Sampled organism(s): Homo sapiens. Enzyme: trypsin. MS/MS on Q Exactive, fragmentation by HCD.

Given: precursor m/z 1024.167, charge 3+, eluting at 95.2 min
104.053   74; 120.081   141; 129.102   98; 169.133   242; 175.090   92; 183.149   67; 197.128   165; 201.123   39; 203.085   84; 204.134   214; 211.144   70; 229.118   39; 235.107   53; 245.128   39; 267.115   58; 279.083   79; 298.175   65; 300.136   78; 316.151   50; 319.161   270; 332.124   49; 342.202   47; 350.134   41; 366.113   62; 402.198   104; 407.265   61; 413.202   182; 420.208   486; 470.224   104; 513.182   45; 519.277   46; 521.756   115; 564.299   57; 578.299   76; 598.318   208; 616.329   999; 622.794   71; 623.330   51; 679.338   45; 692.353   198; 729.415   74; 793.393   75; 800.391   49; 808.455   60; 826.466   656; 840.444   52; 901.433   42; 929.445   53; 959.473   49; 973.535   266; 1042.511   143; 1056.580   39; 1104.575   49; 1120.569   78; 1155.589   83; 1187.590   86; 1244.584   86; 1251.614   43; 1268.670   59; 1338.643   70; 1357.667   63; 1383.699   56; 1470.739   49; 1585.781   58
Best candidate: MAPVGTDKELSDLLDFSM(+15.99)MFPLPVTN(+0.98)GK
Reliability: tentative
Lower-ranked matches: MAPVGTDKELSDLLDFSMM(+15.99)FPLPVTN(+0.98)GK - tentative
Positional isomers that this scan does not fully resolve.
Source protein: Transcription factor E2-alpha (TCF3, P15923); Position in protein: 7-34
Assigned peaks, taking the likeliest candidate:
ion	m/z
immonium M	104.053
immonium F	120.081
y(1)-H2O	129.102
int PV-CO	169.133
a(2)	175.090
int PL-CO	183.149
int PV	197.128
int LS	201.123
b(2)	203.085
y(2)	204.134
int PL	211.144
int DL	229.118
int FS	235.107
int FP	245.128
int M(+15.99)M	279.083
int PVT	298.175
b(3)	300.136
int LSD	316.151
y(3)	319.161
int DFS-H2O	332.124
int DLL	342.202
int DFS	350.134
int SM(+15.99)M	366.113
y(4)-H2O	402.198
int PLPV	407.265
int PVTN(+0.98)	413.202
y(4)	420.208
int PVGTD	470.224
int FSM(+15.99)M	513.182
y(5)	519.277
y(6)-H2O	598.318
y(6)	616.329
b(12)^2	622.794
b(13)^2	679.338
y(7)	729.415
b(15)^2	793.393
b(8)	800.391
y(8)-H2O	808.455
y(8)	826.466
b(17)-H2O^2	901.433
b(9)	929.445
y(9)	973.535
y(10)	1104.575
b(12)	1244.584
y(11)	1251.614
y(12)	1338.643
b(13)	1357.667
b(14)	1470.739
b(15)	1585.781